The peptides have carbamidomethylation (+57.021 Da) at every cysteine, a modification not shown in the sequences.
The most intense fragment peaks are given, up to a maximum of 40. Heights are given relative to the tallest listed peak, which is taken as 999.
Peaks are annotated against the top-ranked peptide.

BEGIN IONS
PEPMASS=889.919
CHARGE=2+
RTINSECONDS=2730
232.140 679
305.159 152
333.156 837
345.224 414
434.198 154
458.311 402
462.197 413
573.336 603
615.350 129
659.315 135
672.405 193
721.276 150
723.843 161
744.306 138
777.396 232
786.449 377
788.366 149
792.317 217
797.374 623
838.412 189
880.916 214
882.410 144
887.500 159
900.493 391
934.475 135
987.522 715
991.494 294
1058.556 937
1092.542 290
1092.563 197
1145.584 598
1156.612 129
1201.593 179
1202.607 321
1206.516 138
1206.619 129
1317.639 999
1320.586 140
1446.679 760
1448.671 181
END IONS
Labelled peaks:
232.140	y2
345.224	y3
458.311	y4
573.336	y5
672.405	y6
786.449	y7
900.493	y8
987.522	y9
1058.556	y10
1145.584	y11
1202.607	y12
1317.639	y13
659.315	y13^2+
1446.679	y14
723.843	y14^2+
797.374	y15^2+
333.156	b3
462.197	b4
721.276	b7
792.317	b8
1206.516	b12
788.366	y15-H2O^2+
305.159	a3
880.916	p-H2O^2+
Sequence: NAFEN[+0.9840]GSASNNVDLIGR
Confidence: 0.99
Next best: none close
Modifications: deamidation on N5
Formula: C73H115N23O29
Monoisotopic mass: 1777.8231 Da
Explained intensity: 79%
Bond coverage: 14 of 16
Order not shown by the fragments: N1-A2, G16-R17

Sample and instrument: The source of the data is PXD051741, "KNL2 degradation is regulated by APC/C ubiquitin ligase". Taxon: Arabidopsis thaliana. Conditions of this sample: extract: IgG bead affinity purification, in-gel tryptic digest. Digestion protease: trypsin. The measurements were made on maXis.